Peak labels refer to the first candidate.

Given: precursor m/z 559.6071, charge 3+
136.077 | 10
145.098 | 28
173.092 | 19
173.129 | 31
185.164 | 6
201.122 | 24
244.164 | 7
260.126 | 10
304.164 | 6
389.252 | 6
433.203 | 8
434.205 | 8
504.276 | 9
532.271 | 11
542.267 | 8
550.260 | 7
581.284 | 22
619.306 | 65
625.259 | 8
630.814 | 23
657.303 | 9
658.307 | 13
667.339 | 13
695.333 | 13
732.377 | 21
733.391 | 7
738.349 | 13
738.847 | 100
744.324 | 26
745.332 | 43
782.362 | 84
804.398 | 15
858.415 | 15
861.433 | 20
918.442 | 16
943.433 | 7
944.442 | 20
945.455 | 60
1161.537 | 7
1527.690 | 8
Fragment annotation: 389.252 -> y3, 504.276 -> y4, 667.339 -> y5, 804.398 -> y6, 918.442 -> y7, 1161.537 -> y9, 581.284 -> y9++, 630.814 -> y10++, 695.333 -> y11++, 738.847 -> y12++, 782.362 -> y13++, 201.122 -> b2, 173.129 -> a2, 136.077 -> imm. Y
Possible identities:
1. LSSEVGWNHYDTIR, high, 99%
Monoisotopic mass: 1675.7954 Da; Mass error: +2.4 ppm; Intensity explained: 45%; Backbone bonds with an ion: 10 of 13; Protein match: 60S ribosomal protein like (CEY00_Acc29893, A0A2R6PE52); Protein positions: 146-159; Order taken from the database: G6-W7, T12-R14
Another precursor seems to contribute: VTAAAAEAEELSVEER, charge 3, m/z 558.94; its peaks: 304.164 -> y2, 433.203 -> y3, 532.271 -> y4, 619.306 -> y5, 861.433 -> y7, 943.433 -> b10

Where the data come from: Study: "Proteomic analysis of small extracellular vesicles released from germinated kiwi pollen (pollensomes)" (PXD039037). Species sampled: Actinidia chinensis. Conditions of this sample: material: extracellular vesicles from pollen; treatment: germinated pollen; medium: germination medium (10% sucrose, boric acid, calcium nitrate). Enzyme used for proteolysis: trypsin. The peptides were measured on TripleTOF 6600.